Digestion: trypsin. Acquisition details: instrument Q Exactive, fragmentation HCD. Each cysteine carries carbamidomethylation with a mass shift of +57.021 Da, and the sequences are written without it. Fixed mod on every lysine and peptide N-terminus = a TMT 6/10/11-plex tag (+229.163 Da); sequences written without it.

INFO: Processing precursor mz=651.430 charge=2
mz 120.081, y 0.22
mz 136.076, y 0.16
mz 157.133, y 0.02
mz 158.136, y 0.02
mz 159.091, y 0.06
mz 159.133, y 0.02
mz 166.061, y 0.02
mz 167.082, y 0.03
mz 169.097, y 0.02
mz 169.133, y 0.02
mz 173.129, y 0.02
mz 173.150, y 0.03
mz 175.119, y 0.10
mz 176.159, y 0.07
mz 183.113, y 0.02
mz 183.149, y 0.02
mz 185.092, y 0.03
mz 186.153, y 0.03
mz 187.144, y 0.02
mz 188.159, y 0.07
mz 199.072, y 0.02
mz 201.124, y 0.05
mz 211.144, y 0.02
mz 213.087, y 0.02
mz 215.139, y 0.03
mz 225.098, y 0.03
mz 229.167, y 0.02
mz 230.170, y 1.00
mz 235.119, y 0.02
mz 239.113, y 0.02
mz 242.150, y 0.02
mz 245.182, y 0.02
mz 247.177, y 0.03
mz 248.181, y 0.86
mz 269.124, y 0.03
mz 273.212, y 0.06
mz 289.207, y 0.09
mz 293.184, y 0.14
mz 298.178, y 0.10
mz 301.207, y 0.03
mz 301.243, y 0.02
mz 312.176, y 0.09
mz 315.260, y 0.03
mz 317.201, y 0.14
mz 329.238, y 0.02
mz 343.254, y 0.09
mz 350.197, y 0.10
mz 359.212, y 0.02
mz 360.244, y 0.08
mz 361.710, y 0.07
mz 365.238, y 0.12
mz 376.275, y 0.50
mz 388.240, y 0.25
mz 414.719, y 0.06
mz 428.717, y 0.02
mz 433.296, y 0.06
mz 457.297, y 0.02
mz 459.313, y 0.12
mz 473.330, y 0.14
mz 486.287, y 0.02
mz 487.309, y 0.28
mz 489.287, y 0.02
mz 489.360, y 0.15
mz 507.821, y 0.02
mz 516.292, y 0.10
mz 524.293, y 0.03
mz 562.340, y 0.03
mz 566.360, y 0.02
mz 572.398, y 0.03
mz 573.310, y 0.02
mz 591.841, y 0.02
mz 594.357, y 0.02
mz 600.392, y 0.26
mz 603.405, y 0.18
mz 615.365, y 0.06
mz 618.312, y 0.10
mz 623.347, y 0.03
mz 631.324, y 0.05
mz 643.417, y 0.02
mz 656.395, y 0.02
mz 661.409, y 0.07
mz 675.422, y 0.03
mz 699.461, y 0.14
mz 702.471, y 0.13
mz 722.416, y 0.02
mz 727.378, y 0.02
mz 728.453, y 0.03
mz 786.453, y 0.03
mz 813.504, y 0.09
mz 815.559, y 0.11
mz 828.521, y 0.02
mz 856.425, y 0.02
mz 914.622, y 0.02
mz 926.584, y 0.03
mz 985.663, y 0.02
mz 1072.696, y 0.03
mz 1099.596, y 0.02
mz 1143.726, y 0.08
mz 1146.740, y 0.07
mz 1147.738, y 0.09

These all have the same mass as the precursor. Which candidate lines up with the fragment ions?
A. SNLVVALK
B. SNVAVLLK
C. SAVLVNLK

C fits best.

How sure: 0.99
Annotated peaks: 376.28 = y1 +K | 489.36 = y2 +L | 603.41 = y3 +N | 702.47 = y4 +V | 815.56 = y5 +L | 914.62 = y6 +V | 985.66 = y7 +A | 317.20 = b1 +S | 388.24 = b2 +A | 487.31 = b3 +V | 600.39 = b4 +L | 699.46 = b5 +V | 813.50 = b6 +N | 926.58 = b7 +L | 289.21 = a1 | 360.24 = a2 | 459.31 = a3 | 572.40 = a4 | 230.17 = whole tag